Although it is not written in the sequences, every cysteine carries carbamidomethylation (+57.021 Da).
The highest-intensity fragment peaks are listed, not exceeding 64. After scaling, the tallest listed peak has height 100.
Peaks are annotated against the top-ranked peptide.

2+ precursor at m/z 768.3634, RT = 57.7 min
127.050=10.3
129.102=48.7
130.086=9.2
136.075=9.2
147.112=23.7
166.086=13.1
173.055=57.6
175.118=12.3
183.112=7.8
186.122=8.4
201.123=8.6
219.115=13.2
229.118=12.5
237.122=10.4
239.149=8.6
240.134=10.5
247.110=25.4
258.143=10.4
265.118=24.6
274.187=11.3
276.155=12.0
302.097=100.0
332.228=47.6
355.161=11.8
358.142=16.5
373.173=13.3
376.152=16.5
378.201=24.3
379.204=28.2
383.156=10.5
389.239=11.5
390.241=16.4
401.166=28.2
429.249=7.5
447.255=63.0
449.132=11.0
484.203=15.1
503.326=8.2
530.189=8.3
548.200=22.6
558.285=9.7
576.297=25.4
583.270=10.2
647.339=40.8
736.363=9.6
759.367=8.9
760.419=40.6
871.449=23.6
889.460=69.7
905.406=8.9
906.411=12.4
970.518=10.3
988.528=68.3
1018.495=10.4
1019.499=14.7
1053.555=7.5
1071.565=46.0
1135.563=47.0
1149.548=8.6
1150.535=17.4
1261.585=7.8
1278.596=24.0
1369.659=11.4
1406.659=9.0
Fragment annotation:
y1 147.112
y3 332.228
y4 447.255
y5 576.297
y6 647.339
y7 760.419
y8 889.460
y9 988.528
y10 1135.563
b2 173.055
b3 302.097
b4 401.166
b5 548.200
y1-H2O 129.102
y1-NH3 130.086
y5-H2O 558.285
y8-H2O 871.449
y9-H2O 970.518
y10-CH4SO 1071.565
b4-H2O 383.156
b5-CH4SO 484.203
b5-H2O 530.189
b6-CH4SO 583.270
a4 373.173
prec-CH4SO²⁺ 736.363
prec-H2O²⁺ 759.367
int GK 186.122
int EV-CO 201.123
int VM[Oxidation]-CO 219.115
int EV 229.118
int VM[Oxidation] 247.110
int EVM[Oxidation]-H2O 358.142
int EVM[Oxidation] 376.152
What it could be: {"GDEVM[Oxidation]VELAEN[Deamidated]GKK": "confident"}
Calculated monoisotopic mass: 1534.7185 Da; Mass error: -4.1 ppm; Intensity explained: 71%

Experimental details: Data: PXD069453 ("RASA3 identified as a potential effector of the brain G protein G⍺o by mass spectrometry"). Sample source (organism): Mus musculus. The sample: material: whole brain lysate immunoprecipitate; treatment: anti-Gαo IP, GTPγS; dose: 100 µM nucleotide; extract: gel plug in-gel tryptic digest. Protease used: trypsin. The instrument in this experiment was Q Exactive Plus.